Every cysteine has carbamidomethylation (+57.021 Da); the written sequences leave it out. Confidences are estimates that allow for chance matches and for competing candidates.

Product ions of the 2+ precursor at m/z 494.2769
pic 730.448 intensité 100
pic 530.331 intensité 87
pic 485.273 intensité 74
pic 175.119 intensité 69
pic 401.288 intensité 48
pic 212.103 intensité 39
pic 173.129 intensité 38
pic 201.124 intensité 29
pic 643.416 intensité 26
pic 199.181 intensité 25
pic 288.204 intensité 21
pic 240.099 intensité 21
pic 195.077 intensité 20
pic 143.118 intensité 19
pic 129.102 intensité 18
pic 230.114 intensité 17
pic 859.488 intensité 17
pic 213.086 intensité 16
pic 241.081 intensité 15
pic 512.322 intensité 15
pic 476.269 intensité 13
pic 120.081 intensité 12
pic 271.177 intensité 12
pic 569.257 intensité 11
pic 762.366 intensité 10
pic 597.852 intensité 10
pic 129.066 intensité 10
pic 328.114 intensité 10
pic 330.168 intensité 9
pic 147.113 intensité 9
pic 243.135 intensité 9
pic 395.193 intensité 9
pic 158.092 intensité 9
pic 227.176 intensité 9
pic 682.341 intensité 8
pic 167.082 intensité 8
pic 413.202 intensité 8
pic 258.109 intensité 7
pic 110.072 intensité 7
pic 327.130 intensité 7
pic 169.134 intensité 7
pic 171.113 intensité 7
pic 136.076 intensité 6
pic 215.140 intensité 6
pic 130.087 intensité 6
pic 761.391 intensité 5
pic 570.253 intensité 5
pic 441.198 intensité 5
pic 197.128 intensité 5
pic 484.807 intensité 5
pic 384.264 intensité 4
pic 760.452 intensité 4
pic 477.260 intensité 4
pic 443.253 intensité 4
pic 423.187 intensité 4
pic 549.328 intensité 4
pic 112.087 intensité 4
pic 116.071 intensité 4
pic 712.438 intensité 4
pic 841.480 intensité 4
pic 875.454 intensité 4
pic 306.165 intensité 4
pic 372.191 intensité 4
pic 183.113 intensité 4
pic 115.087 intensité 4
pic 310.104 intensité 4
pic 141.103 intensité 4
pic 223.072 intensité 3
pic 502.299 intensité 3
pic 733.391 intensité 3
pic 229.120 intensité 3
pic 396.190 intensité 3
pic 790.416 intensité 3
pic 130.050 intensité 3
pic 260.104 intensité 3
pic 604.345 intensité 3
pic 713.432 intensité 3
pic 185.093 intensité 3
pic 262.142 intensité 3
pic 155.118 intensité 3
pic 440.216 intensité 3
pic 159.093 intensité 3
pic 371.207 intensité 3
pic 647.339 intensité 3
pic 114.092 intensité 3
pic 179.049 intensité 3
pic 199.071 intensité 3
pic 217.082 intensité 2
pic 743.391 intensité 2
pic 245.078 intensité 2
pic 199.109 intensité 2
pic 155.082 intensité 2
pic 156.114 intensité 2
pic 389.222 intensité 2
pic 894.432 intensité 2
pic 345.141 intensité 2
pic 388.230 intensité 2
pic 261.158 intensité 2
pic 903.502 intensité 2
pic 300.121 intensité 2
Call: QESLELIR
Posterior probability: 99%
Formula: C42H74N12O15 | Error: -0.4 ppm | Bonds covered: 7 of 7 | Protein match: Complement C3 (C3, Q2UVX4) | Protein positions: 1042-1049 | Residues whose order the peaks leave open: none
Peak annotations: y1 +R (175.119), y2 +I (288.204), y3 +L (401.288), y4 +E (530.331), y5 +L (643.416), y6 +S (730.448), y7 +E (859.488), b2 +QE (258.109), b3 +S (345.141), y1-NH3 (158.092), y2-NH3 (271.177), y3-NH3 (384.264), y4-H2O (512.322), y6-H2O (712.438), y7-H2O (841.480), b2-H2O (240.099), b2-NH3 (241.081), b3-H2O (327.130), b3-NH3 (328.114), b4-H2O (440.216), b4-NH3 (441.198), b5-H2O (569.257), b6-H2O (682.341), a2 (230.114), precursor-H2O++ (485.273), internal SL-CO (173.129), internal SL-H2O (183.113), internal ES-H2O (199.071), internal LI-CO (199.181), internal SL (201.124), internal LE-CO (215.140), internal ES (217.082), internal LI (227.176), internal LE (243.135), internal ESL (330.168), internal SLEL (443.253), imm R-NH3 (112.087)

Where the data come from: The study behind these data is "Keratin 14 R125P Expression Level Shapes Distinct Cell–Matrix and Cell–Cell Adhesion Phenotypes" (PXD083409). The sample originates from Homo sapiens. Sample details: material: integrin adhesion complexes from keratinocytes; time: 72 h culture; extract: DTBP-crosslinked integrin adhesion complex isolation, in-gel trypsin digestion. Digestion protease: trypsin. MS/MS acquired on Q Exactive HF.